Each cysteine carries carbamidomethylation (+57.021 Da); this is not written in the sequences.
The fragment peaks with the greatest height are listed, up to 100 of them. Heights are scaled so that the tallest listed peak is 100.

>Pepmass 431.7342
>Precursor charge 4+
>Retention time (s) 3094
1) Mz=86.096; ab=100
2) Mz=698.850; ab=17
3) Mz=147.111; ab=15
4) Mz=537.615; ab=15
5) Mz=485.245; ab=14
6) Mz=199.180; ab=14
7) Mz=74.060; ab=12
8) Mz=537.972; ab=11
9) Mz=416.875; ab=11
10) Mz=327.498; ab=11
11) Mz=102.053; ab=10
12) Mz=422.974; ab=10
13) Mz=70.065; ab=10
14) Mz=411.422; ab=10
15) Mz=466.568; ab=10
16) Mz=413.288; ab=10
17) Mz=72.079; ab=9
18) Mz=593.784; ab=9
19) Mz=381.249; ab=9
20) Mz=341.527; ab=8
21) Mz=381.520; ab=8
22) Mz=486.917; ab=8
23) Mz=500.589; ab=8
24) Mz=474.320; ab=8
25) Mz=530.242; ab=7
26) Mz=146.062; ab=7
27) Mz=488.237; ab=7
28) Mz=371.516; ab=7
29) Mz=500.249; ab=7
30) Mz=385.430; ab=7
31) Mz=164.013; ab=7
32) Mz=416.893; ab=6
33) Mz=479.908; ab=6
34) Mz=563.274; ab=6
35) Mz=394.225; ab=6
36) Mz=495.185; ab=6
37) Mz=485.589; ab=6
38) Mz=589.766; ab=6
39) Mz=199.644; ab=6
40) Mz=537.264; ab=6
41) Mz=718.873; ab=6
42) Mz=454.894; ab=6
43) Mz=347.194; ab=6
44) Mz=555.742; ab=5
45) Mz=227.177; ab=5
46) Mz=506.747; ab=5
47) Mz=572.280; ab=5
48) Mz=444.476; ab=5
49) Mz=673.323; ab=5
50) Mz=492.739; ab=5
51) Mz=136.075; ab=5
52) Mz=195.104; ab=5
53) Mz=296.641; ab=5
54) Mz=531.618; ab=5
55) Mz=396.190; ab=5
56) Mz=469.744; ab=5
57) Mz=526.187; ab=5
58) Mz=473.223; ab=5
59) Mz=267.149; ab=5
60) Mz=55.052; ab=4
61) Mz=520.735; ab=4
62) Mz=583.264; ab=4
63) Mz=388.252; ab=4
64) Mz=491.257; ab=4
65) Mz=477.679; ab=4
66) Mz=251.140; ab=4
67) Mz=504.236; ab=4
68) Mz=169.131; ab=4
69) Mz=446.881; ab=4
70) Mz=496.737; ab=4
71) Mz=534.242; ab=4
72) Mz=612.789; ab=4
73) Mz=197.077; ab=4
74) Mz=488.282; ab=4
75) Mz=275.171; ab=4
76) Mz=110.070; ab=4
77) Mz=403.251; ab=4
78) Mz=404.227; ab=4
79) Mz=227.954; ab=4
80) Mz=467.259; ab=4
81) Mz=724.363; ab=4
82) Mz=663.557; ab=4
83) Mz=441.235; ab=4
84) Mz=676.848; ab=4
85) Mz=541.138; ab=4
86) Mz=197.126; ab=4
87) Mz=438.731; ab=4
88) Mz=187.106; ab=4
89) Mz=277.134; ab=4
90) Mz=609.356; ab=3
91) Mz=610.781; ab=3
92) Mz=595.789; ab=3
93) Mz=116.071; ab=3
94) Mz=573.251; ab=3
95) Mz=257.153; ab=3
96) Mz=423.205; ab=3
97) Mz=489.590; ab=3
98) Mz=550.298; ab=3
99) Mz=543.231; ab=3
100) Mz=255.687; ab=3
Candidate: no confident match
Measured neutral mass: 1722.908 Da

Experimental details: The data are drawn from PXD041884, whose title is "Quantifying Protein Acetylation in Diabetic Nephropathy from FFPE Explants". Derived from Homo sapiens. Digestion was done with trypsin. Fragmentation was carried out by CID, with 6550 iFunnel Q-TOF LC/MS as the instrument.